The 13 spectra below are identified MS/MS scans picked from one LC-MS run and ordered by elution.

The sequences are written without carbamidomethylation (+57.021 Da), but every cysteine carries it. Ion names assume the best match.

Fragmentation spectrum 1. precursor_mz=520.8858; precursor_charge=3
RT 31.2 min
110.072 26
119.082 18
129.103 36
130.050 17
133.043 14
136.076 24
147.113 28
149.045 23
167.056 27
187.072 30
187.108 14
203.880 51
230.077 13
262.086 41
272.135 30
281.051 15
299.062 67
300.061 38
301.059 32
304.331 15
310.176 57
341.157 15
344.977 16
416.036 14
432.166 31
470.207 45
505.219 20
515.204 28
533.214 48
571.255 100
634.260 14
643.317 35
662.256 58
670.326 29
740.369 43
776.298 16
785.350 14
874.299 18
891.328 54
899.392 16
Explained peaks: 147.113 y1 +K, 310.176 y2 +Y, 470.207 y3 +C, 571.255 y4 +T, 670.326 y5 +V, 785.350 y6 +D, 899.392 y7 +N, 272.135 b2 +RD, 432.166 b3 +C, 533.214 b4 +T, 662.256 b5 +E, 776.298 b6 +N, 891.328 b7 +D, 129.103 y1-H2O, 874.299 b7-NH3, 505.219 a4, 634.260 a5, 230.077 internal-ND, 262.086 internal-CT, 133.043 Imm-C(cam), 136.076 Imm-Y
Rank 1: RDCTENDVTCYK, 99%
Formula: C61H97N19O25S2
Order taken from the database: R1-D2

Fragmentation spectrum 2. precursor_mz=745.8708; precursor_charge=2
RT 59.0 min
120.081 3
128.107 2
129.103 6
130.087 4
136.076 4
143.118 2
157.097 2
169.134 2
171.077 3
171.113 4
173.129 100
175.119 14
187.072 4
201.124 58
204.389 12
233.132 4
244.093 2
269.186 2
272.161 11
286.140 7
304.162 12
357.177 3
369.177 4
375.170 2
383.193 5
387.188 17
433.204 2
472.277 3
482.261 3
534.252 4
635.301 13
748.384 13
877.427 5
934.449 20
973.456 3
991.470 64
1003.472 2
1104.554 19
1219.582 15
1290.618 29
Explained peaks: 175.119 y1 +R, 304.162 y2 +E, 433.204 y3 +E, 534.252 y4 +T, 635.301 y5 +T, 748.384 y6 +L, 877.427 y7 +E, 934.449 y8 +G, 991.470 y9 +G, 1104.554 y10 +L, 1219.582 y11 +D, 1290.618 y12 +A, 201.124 b2 +TV, 272.161 b3 +A, 387.188 b4 +D, 973.456 y9-H2O, 369.177 b4-H2O, 482.261 b5-H2O, 173.129 a2, 143.118 internal-VA-CO, 171.113 internal-VA, 187.072 internal-AD, 244.093 internal-GGE, 286.140 internal-VAD, 357.177 internal-ADLG
Rank 1: TVADLGGELTTEER, 99%
Formula: C61H103N17O26
Order taken from the database: T1-V2

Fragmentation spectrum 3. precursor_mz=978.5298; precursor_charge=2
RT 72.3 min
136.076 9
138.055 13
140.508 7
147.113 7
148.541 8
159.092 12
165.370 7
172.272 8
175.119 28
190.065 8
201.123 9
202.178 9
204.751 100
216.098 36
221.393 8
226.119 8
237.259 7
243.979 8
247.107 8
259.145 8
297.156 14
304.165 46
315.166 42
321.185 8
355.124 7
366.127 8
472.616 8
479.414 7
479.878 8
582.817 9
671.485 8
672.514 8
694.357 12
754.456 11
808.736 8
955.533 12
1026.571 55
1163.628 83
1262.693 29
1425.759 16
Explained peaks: 175.119 y1 +R, 754.456 y8, 955.533 y10 +NS, 1026.571 y11 +A, 1163.628 y12 +H, 1262.693 y13 +V, 1425.759 y14 +Y, 304.165 b3 +GVF, 694.357 b6 +VQY, 136.076 Imm-Y
Rank 1: GVFVQYVHANSPAALGGLR, 90%
Formula: C89H138N26O24
Order taken from the database: G1-F3, V4-Q5, N10-S11, P12-L18

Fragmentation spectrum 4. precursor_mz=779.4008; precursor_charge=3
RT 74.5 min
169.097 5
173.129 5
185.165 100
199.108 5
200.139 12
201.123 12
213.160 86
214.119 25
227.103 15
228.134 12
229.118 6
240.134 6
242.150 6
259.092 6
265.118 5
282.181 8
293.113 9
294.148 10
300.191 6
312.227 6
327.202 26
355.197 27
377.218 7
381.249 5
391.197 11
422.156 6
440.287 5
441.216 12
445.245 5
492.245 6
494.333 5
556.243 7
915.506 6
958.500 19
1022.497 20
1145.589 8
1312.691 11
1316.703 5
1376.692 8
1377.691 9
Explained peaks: 294.148 y2 +M(ox)K, 441.216 y3 +F, 556.243 y4 +D, 1022.497 y9, 1376.692 y12 +PEK, 213.160 b2 +VL, 312.227 b3 +V, 377.218 y3-CH4SO, 492.245 y4-CH4SO, 958.500 y9-CH4SO, 1312.691 y12-CH4SO, 185.165 a2, 169.097 internal-PA, 199.108 internal-EP-CO, 200.139 internal-NL-CO, 201.123 internal-LD-CO, 214.119 internal-VN, 227.103 internal-EP, 228.134 internal-NL, 229.118 internal-LD, 259.092 internal-EE, 265.118 internal-YE-CO, 293.113 internal-YE, 327.202 internal-LVN, 355.197 internal-PEK, 391.197 internal-NLY, 422.156 internal-YEE, 440.287 internal-LVNL, 1377.691 y12 13C
Rank 1: VLVNLYEEPEKPANALDFM(ox)K, 90%
Formula: C106H166N24O33S
Order taken from the database: V1-L2, N4-E8, P9-K11, P12-L16, M19-K20

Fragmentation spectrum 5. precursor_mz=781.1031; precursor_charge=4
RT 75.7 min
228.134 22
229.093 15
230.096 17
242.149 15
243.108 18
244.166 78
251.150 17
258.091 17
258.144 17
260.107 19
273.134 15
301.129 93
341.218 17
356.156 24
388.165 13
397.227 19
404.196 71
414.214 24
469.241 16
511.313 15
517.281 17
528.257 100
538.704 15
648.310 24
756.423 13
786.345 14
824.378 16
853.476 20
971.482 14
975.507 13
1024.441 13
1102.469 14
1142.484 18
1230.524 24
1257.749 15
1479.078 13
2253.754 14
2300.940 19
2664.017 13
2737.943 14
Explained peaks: 244.166 y2 +PK, 404.196 y3 +C, 517.281 y4 +I, 824.378 y6 +FC, 1102.469 y8 +DY, 1230.524 y9 +Q, 301.129 b2 +YH, 414.214 b3 +L, 528.257 b4 +N, 273.134 a2, 228.134 internal-LN, 229.093 internal-NGG, 230.096 internal-PC-CO, 242.149 internal-QL, 243.108 internal-QN, 251.150 internal-HL, 258.091 internal-PC, 260.107 internal-CV, 341.218 internal-VQL, 388.165 internal-CVQ
Rank 1: YHLNPCQNGGICVQLHQDYFCICPK, 90%
Formula: C135H201N39O39S4
Order taken from the database: Y1-H2, P5-H16, D18-Y19, F20-C21, P24-K25

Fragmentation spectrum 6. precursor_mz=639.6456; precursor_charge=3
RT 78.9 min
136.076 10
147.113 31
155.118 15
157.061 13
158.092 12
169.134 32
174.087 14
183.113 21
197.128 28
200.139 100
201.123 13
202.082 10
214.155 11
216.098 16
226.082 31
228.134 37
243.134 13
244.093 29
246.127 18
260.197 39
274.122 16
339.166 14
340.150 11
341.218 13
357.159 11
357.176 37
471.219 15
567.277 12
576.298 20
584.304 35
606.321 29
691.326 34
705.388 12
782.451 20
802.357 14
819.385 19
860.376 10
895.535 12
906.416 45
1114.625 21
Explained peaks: 147.113 y1 +K, 260.197 y2 +L, 576.298 y5 +NSD, 691.326 y6 +D, 819.385 y7 +Q, 906.416 y8 +S, 228.134 b2 +NL, 357.176 b3 +E, 471.219 b4 +N, 584.304 b5 +L, 802.357 y7-NH3, 339.166 b3-H2O, 340.150 b3-NH3, 567.277 b5-NH3, 200.139 a2, 174.087 internal-NS-CO, 202.082 internal-NS, 216.098 internal-SQ, 226.082 internal-EN-H2O, 243.134 internal-LE, 244.093 internal-EN, 341.218 internal-NLL
Rank 1: NLENLLENASQDNSDLK, 99%
Formula: C78H129N23O33
Order taken from the database: N1-L2, L6-A9, N13-D15

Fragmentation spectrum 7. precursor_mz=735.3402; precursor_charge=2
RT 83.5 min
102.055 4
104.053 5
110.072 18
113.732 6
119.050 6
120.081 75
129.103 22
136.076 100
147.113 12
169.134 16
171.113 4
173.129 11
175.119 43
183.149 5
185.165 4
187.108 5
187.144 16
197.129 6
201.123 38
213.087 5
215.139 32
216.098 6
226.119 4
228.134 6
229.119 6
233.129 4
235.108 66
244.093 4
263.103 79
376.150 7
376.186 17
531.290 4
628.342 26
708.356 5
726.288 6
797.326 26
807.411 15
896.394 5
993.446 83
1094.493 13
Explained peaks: 175.119 y1 +R, 726.288 y5, 797.326 y6 +A, 896.394 y7 +V, 993.446 y8 +P, 1094.493 y9 +T, 263.103 b2 +DF, 376.186 b3 +L, 235.108 a2, 169.134 internal-PV-CO, 171.113 internal-VA, 187.144 internal-LT-CO, 197.129 internal-PV, 215.139 internal-LT, 102.055 Imm-E, 120.081 Imm-F
Rank 1: DFLTPVACFEDR, 99%
Formula: C65H96N16O21S
Order taken from the database: D1-F2, C8-D11

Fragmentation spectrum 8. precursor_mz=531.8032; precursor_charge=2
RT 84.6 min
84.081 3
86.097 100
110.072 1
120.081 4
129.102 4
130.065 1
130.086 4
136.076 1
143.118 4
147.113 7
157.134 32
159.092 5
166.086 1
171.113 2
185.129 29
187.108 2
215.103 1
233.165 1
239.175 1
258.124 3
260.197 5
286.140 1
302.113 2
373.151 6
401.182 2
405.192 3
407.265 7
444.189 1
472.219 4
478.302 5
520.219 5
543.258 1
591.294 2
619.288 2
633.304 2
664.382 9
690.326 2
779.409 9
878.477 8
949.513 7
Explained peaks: 147.113 y1 +K, 260.197 y2 +I, 407.265 y3 +F, 478.302 y4 +A, 664.382 y5 +W, 779.409 y6 +D, 878.477 y7 +V, 949.513 y8 +A, 185.129 b2 +IA, 129.102 y1-H2O, 130.086 y1-NH3, 157.134 a2, 143.118 internal-AV-CO, 171.113 internal-AV, 187.108 internal-VD-CO, 215.103 internal-VD, 258.124 internal-WA, 286.140 internal-AVD, 302.113 internal-DW, 373.151 internal-DWA, 401.182 internal-VDW, 405.192 internal-WAF, 472.219 internal-AVDW, 520.219 internal-DWAF, 84.081 Imm-K-NH3, 86.097 Imm-L/I, 120.081 Imm-F, 159.092 Imm-W
Rank 1: IAVDWAFIK, 99%
Formula: C53H79N11O12
Order taken from the database: none

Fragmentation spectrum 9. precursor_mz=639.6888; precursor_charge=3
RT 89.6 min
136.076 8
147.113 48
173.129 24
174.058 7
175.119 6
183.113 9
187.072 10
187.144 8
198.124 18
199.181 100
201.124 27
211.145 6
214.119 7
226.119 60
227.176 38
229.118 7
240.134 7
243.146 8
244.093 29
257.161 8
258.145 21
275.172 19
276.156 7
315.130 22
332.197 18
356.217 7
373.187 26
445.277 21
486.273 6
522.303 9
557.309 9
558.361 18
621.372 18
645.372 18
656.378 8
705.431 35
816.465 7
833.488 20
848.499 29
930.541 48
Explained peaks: 147.113 y1 +K, 275.172 y2 +Q, 445.277 y4 +AV, 558.361 y5 +L, 705.431 y6 +F, 833.488 y7 +Q, 930.541 y8 +P, 227.176 b2 +LI, 356.217 b3 +E, 257.161 y2-H2O, 258.145 y2-NH3, 816.465 y7-NH3, 199.181 a2, 198.124 internal-PQ-CO, 201.124 internal-EV-CO, 214.119 internal-VN, 226.119 internal-PQ, 229.118 internal-EV, 244.093 internal-NE, 315.130 internal-NEA, 332.197 internal-FLA, 373.187 internal-PQF, 486.273 internal-PQFL, 557.309 internal-PQFLA, 656.378 internal-PQFLAV
Rank 1: LIEVNEAFAPQFLAVQK, 99%
Formula: C90H141N21O25
Order taken from the database: V4-A9, A14-V15

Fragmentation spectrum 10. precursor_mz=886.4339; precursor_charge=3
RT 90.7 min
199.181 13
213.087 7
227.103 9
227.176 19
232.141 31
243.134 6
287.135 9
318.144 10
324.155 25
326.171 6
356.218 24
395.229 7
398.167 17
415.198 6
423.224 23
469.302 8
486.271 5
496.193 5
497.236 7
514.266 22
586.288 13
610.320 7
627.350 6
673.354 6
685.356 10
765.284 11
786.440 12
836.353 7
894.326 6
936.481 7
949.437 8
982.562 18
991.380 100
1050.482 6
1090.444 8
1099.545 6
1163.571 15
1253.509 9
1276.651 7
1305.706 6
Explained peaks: 232.141 y2 +GR, 765.284 y6, 894.326 y7 +E, 991.380 y8 +P, 496.193 y8^2, 1090.444 y9 +V, 1253.509 y10 +Y, 227.176 b2 +IL, 356.218 b3 +E, 469.302 b4 +L, 786.440 b7 +PGY, 982.562 b9 +PV, 1305.706 b12 +PPE, 199.181 a2, 227.103 internal-PE, 243.134 internal-LE, 318.144 internal-PGY, 324.155 internal-PPE, 326.171 internal-PEV, 415.198 internal-PGYP, 423.224 internal-VPPE, 514.266 internal-PGYPV, 586.288 internal-PPEVY, 685.356 internal-PPEVYV
Rank 1: ILELPGYPVPPEVYVPECEEDGR, 99%
Formula: C120H181N27O39S
Order taken from the database: P5-Y7, P8-V9, P10-E12, C18-D21, G22-R23

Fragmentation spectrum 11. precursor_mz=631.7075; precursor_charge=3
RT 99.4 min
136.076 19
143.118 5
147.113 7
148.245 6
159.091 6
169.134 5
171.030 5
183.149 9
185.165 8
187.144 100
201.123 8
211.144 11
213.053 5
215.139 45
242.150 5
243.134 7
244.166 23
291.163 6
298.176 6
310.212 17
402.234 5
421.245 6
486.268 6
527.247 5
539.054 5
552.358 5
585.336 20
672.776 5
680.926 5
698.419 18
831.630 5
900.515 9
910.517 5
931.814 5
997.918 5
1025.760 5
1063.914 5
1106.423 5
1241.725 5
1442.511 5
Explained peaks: 147.113 y1 +K, 244.166 y2 +P, 486.268 y4 +NQ, 585.336 y5 +V, 698.419 y6 +L, 900.515 y8 +TT, 215.139 b2 +TL, 187.144 a2, 183.149 internal-PL-CO, 201.123 internal-VT, 211.144 internal-PL, 242.150 internal-LQ, 243.134 internal-LE, 310.212 internal-PLV
Rank 1: TLEPLVLQVTTLVNQPK, 90%
Formula: C86H149N21O26
Order taken from the database: T1-L2, E3-V9, N14-Q15

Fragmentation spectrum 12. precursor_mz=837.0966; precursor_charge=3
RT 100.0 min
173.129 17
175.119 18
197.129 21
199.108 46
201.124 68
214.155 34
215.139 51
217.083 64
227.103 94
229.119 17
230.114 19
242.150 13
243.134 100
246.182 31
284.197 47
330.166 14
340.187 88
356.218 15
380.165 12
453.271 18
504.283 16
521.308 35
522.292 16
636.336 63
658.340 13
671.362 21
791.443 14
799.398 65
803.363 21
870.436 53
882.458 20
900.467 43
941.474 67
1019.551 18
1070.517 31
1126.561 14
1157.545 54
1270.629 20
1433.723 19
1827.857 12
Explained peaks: 246.182 y2 +VK, 197.129 y3^2 +F, 521.308 y4 +Q, 636.336 y5 +D, 799.398 y6 +Y, 870.436 y7 +A, 941.474 y8 +A, 1070.517 y9 +E, 1157.545 y10 +S, 1270.629 y11 +I, 243.134 b2 +IE, 356.218 b3 +L, 671.362 b6 +SEV, 900.467 b8 +TQ, 1126.561 b10 +PE, 504.283 y4-NH3, 882.458 b8-H2O, 215.139 a2, 173.129 internal-LS-CO, 199.108 internal-PE-CO, 201.124 internal-LS, 217.083 internal-SE, 227.103 internal-PE, 229.119 internal-EV, 230.114 internal-TQ, 330.166 internal-ELS, 340.187 internal-PEL, 453.271 internal-PELI
Rank 1: IELSEVTQPELISEAAYDQFVK, 99%
Formula: C113H177N25O39
Order taken from the database: I1-E2, S4-V6, T7-Q8, P9-E10, V21-K22

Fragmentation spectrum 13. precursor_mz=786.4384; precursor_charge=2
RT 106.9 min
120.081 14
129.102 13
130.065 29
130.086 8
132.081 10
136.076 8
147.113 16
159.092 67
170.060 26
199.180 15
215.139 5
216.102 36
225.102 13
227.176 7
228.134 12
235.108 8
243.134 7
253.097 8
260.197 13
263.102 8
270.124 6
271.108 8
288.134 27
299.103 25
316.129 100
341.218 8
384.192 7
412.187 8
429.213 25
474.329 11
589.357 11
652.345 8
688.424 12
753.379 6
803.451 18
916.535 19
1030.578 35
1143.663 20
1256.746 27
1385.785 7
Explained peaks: 147.113 y1 +K, 260.197 y2 +L, 474.329 y4 +TI, 589.357 y5 +D, 688.424 y6 +V, 803.451 y7 +D, 916.535 y8 +L, 1030.578 y9 +N, 1143.663 y10 +L, 1256.746 y11 +L, 1385.785 y12 +E, 316.129 b2 +WE, 429.213 b3 +L, 129.102 y1-H2O, 130.086 y1-NH3, 288.134 a2, 199.180 internal-LL-CO, 215.139 internal-TI, 227.176 internal-LL, 228.134 internal-LN, 243.134 internal-EL, 341.218 internal-LLN, 159.092 Imm-W
Rank 1: WELLNLDVDTILK, 99%
Formula: C73H118N16O22
Order taken from the database: T10-I11

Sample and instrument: Peptides were generated by digestion with trypsin. Spectra from Q Exactive.